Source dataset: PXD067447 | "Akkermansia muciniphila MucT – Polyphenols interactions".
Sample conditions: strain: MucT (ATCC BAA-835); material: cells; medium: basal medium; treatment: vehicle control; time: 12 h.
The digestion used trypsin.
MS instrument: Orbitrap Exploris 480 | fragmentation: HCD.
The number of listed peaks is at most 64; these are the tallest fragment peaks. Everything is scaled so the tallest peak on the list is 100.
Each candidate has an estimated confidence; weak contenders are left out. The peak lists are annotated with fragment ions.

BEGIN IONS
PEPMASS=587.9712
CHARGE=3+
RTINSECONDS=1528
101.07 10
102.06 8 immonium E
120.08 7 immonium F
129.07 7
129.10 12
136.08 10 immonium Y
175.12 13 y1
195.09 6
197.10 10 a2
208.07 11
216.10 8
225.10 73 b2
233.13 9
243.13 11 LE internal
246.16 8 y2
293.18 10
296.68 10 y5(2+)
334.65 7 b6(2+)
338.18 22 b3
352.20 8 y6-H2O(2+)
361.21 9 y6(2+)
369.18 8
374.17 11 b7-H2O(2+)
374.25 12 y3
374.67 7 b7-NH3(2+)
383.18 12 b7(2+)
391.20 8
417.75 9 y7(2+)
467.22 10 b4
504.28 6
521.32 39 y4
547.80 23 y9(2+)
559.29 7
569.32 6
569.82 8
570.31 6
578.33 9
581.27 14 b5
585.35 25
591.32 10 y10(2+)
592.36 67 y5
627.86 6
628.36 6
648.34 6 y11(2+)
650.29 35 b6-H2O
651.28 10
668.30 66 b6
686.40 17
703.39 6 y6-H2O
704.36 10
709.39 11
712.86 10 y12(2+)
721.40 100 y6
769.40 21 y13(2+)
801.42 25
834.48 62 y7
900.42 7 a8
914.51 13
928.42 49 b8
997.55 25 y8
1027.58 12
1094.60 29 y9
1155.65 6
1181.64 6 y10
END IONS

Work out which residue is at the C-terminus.
R = arginine.

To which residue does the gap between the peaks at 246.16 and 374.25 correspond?
The gap is 128.09, which matches lysine (K), residue mass 128.09.

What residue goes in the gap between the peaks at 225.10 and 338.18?
Measured gap 113.08 versus residue mass 113.08: a match to leucine or isoleucine (L/I).

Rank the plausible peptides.
SHLENSPYLEAFKAR (99%)
Looks chimeric with: AGSQYVQLLDTPANRK/3 at m/z 587.65, with b2 129.07, b3 216.10, y5 585.35, y6 686.40, y7 801.42, y8 914.51, y10 1155.65